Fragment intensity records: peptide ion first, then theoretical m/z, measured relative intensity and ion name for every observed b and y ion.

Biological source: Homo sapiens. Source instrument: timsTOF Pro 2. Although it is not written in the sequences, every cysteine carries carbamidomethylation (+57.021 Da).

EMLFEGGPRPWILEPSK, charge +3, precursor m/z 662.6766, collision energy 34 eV
261.090;431 (b2)
331.198;613 (y3)
374.174;469 (b3)
460.240;394 (y4)
563.324;779 (y9++)
573.324;999 (y5)
640.362;469 (y11++)
668.872;447 (y12++)
733.394;590 (y13++)
806.928;726 (y14++)
863.470;462 (y15++)
876.943;500 (b15++)
1114.535;220 (b10)

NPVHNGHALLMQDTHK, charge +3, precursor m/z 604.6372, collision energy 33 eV
284.172;932 (y2)
311.171;913 (b3)
378.680;999 (b7++)
385.219;336 (y3)
414.199;692 (b8++)
448.230;202 (b4)
470.741;788 (b9++)
493.260;547 (y8++)
500.246;749 (y4)
562.273;596 (b5)
597.308;500 (y10++)
619.295;336 (b6)
628.305;903 (y5)
682.841;672 (y12++)
714.346;893 (b13++)
751.370;211 (y13++)
756.354;394 (b7)
759.345;577 (y6)
800.904;730 (y14++)
827.391;624 (b8)
872.429;183 (y7)
940.475;701 (b9)
985.514;471 (y8)
1056.551;432 (y9)
1184.599;538 (b11)
1193.609;403 (y10)
1250.631;730 (y11)
1364.674;432 (y12)

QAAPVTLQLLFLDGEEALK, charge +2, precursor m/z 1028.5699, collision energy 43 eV
271.140;799 (b3)
331.234;337 (y3)
368.193;150 (b4)
460.277;812 (y4)
467.261;337 (b5)
568.309;112 (b6)
646.341;799 (y6)
761.368;350 (y7)
809.452;999 (b8)
874.452;562 (y8)
922.536;712 (b9)
1021.520;662 (y9)
1035.620;337 (b10)
1134.604;112 (y10)
1182.688;562 (b11)
1247.688;824 (y11)
1295.772;125 (b12)
1375.747;312 (y12)

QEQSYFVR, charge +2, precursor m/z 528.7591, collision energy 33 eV
258.108;369 (b2)
421.256;607 (y3)
584.319;453 (y4)
671.351;761 (y5)
799.410;999 (y6)
928.452;538 (y7)

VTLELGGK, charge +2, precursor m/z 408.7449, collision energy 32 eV
204.134;999 (y2)
261.156;955 (y3)
374.240;940 (y4)
503.282;771 (y5)
556.334;264 (b5)
616.366;543 (y6)
717.414;360 (y7)

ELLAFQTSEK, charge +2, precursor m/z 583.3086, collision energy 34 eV
464.235;603 (y4)
592.294;450 (y5)
739.362;891 (y6)
810.399;792 (y7)
923.483;999 (y8)
1036.567;81 (y9)

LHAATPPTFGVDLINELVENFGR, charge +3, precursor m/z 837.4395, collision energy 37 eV
296.166;719 (b6++)
322.187;648 (b3)
393.224;999 (b4)
493.252;96 (y4)
494.272;526 (b5)
497.261;841 (b10++)
546.795;412 (b11++)
595.812;683 (y10++)
604.309;789 (b12++)
622.294;359 (y5)
652.354;175 (y11++)
660.851;639 (b13++)
717.393;473 (b14++)
721.363;298 (y6)
759.402;421 (y13++)
774.414;902 (b15++)
789.425;430 (b8)
834.447;500 (y7)
838.936;473 (b16++)
861.446;517 (y15++)
936.494;438 (b9)
945.012;184 (b18++)
963.489;535 (y8)
993.515;79 (b10)
1009.023;386 (y18++)
1009.533;614 (b19++)
1059.547;727 (y19++)
1077.532;359 (y9)
1092.584;403 (b11)
1190.616;228 (y10)
1207.611;210 (b12)

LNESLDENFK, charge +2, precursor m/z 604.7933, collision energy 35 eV
294.181;981 (y2)
408.224;622 (y3)
537.267;535 (y4)
652.294;657 (y5)
672.320;88 (b6)
765.378;999 (y6)
852.410;535 (y7)
981.452;841 (y8)
1095.495;368 (y9)

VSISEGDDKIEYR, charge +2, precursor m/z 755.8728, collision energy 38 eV
387.224;127 (b4)
467.225;732 (y3)
516.266;703 (b5)
708.404;689 (y5)
803.342;872 (b8)
823.431;971 (y6)
931.437;746 (b9)
995.479;999 (y8)
1044.521;732 (b10)
1124.522;127 (y9)
1173.563;520 (b11)
1211.554;155 (y10)
1336.627;127 (b12)

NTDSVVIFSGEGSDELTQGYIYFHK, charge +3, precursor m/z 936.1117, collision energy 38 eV
216.098;406 (b2)
284.172;541 (y2)
331.125;436 (b3)
418.157;999 (b4)
431.240;608 (y3)
517.225;496 (b5)
528.269;225 (y8++)
594.303;661 (y4)
616.294;458 (b6)
635.335;864 (y10++)
707.388;248 (y5)
729.378;180 (b7)
829.396;390 (y14++)
876.446;300 (b8)
893.918;248 (y15++)
922.429;789 (y16++)
927.472;83 (y7)
963.478;75 (b9)
965.945;383 (y17++)
1039.479;616 (y18++)
1055.531;518 (y8)
1096.021;488 (y19++)
1145.555;826 (y20++)
1149.542;233 (b11)
1156.579;323 (y9)
1195.089;533 (y21++)
1238.605;533 (y22++)
1269.663;263 (y10)
1296.119;548 (y23++)
1398.705;143 (y11)

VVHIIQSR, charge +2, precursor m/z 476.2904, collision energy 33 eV
262.151;277 (y2)
336.203;313 (b3)
390.210;251 (y3)
449.287;243 (b4)
503.294;700 (y4)
616.378;999 (y5)
753.437;641 (y6)
852.505;107 (y7)